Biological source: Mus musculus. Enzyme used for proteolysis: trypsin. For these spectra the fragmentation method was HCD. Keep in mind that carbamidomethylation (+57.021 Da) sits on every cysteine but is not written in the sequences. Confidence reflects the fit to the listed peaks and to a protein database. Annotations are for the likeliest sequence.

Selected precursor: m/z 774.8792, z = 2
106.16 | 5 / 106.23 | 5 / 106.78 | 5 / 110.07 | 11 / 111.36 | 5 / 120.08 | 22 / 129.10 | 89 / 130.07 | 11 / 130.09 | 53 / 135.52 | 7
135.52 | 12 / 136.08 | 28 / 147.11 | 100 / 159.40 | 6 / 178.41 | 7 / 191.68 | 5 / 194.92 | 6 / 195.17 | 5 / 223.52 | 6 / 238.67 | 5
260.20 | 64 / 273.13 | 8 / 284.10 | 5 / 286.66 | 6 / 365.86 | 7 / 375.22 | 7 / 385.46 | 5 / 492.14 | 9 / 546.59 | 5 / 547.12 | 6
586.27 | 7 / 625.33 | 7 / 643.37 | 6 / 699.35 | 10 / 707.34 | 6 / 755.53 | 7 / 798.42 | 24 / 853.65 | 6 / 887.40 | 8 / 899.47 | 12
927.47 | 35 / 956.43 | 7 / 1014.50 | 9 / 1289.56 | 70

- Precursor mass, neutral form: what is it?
  The expression (m/z − 1.00728) × 2 evaluates to 1547.744 Da.

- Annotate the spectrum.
  147.11	y1
260.20	y2
375.22	y3
586.27	b4
699.35	b5
798.42	b6
927.47	b7
1014.50	b8
1289.56	b10
129.10	y1-H2O
130.09	y1-NH3
284.10	b2-NH3
273.13	a2
899.47	a7
492.14	int. ESCD

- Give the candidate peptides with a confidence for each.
  NWREIVESCDLK, 0.99

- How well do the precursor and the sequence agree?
  The computed m/z is 774.8774; the error is therefore +2.3 ppm.

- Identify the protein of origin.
  Protein transport protein Sec31A (Sec31a, Q3UPL0), residues 635 to 646.

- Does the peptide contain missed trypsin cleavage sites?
  1, located after R3.

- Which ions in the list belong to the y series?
  y1, y2 and y3.